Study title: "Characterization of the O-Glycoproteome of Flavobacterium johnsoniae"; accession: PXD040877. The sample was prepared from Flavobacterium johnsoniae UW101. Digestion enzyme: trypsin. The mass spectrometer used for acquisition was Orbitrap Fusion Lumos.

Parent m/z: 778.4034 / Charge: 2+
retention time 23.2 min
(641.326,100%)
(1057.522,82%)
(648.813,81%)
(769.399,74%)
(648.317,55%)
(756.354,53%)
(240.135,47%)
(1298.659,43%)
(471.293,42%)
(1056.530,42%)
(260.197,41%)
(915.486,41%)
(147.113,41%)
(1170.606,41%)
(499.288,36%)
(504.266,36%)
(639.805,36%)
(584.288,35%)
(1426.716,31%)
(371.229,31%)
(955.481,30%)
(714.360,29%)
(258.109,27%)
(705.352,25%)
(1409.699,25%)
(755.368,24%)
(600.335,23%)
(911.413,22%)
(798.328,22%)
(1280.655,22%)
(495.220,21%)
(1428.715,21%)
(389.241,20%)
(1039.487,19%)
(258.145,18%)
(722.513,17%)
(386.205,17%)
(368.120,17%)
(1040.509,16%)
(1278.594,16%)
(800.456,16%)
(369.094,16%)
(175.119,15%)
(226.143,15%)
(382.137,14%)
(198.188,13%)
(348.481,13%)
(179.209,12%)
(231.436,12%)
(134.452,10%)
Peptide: KEGAITSLN[+0.9840]HDEIK
Estimated probability: 99%
Elemental formula: C66H110N18O25 | Calculated mass: 1554.7890 Da | From protein: Hypothetical lipoprotein (Fjoh_1393, A5FK44) | Measured neutral mass: 1554.792 Da | Stretches of unproven order: G3-A4, S7-L8
Interpreted peaks:
(641.326,100%) (y5)
(1057.522,82%) (y9)
(648.813,81%) (b12++)
(769.399,74%) (prec-H2O++)
(648.317,55%) (unknown)
(756.354,53%) (y6)
(240.135,47%) (b2-H2O)
(1298.659,43%) (y12)
(471.293,42%) (a5)
(1056.530,42%) (unknown)
(260.197,41%) (y2)
(915.486,41%) (b9)
(147.113,41%) (y1)
(1170.606,41%) (y10)
(499.288,36%) (b5)
(504.266,36%) (y4)
(639.805,36%) (b12-H2O++)
(584.288,35%) (b11++)
(1426.716,31%) (unknown)
(371.229,31%) (y3-H2O)
(955.481,30%) (unknown)
(714.360,29%) (y13++)
(258.109,27%) (int EGA)
(705.352,25%) (b13++)
(1409.699,25%) (b13)
(755.368,24%) (unknown)
(600.335,23%) (b6)
(911.413,22%) (unknown)
(798.328,22%) (unknown)
(1280.655,22%) (y12-H2O)
(495.220,21%) (int HDEI)
(1428.715,21%) (unknown)
(389.241,20%) (y3)
(1039.487,19%) (unknown)
(258.145,18%) (b2)
(722.513,17%) (unknown)
(386.205,17%) (b4)
(368.120,17%) (int N[+0.9840]HD)
(1040.509,16%) (y9-NH3)
(1278.594,16%) (b12-H2O)
(800.456,16%) (b8)
(369.094,16%) (unknown)
(175.119,15%) (unknown)
(226.143,15%) (unknown)
(382.137,14%) (int HDE)
(198.188,13%) (unknown)
(348.481,13%) (unknown)
(179.209,12%) (unknown)
(231.436,12%) (unknown)
(134.452,10%) (unknown)